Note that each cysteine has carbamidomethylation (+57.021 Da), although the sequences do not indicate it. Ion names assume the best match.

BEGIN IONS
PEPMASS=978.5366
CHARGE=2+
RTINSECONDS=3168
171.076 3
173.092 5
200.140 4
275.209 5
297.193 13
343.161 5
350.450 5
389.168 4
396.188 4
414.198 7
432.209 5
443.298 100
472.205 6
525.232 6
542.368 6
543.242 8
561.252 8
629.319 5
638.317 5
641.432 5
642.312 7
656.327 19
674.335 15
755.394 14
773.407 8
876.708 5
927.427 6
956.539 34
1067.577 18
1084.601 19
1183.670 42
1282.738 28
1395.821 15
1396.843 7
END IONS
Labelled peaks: {"y2 +KK": 275.209, "y4 +PA": 443.298, "y5 +V": 542.368, "y6 +V": 641.432, "y9 +GEE": 956.539, "y10 +Q": 1084.601, "y11 +V": 1183.670, "y12 +V": 1282.738, "y13 +L": 1395.821, "b2 +AT": 173.092, "b5 +STA": 432.209, "b6 +E": 561.252, "b7 +L": 674.335, "b8 +V": 773.407, "y10-NH3": 1067.577, "b4-H2O": 343.161, "b5-H2O": 414.198, "b6-H2O": 543.242, "b7-H2O": 656.327, "b8-H2O": 755.394, "internal AK": 200.140, "internal PAK": 297.193, "internal STAE": 389.168}
Shortlist:
1. ATSTAELVVQGEEVVPAKK (almost certain, 99%)
PTMs: none | Molecular formula: C85H146N22O30 | Theoretical neutral mass: 1955.0575 Da | Error: +0.6 ppm | Intensity explained: 87% | Bonds covered: 11 of 18 | Protein's organism: Mus musculus | Order not shown by the fragments: A1-T2, S3-A5, G11-E13, P16-A17

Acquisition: The sample material stems from Mus musculus. Recorded for this sample: material: soleus muscle fiber sarcoplasm, laser-microdissected; extract: tryptic digest. Proteolysis was carried out with trypsin. Instrument for these spectra: Q Exactive.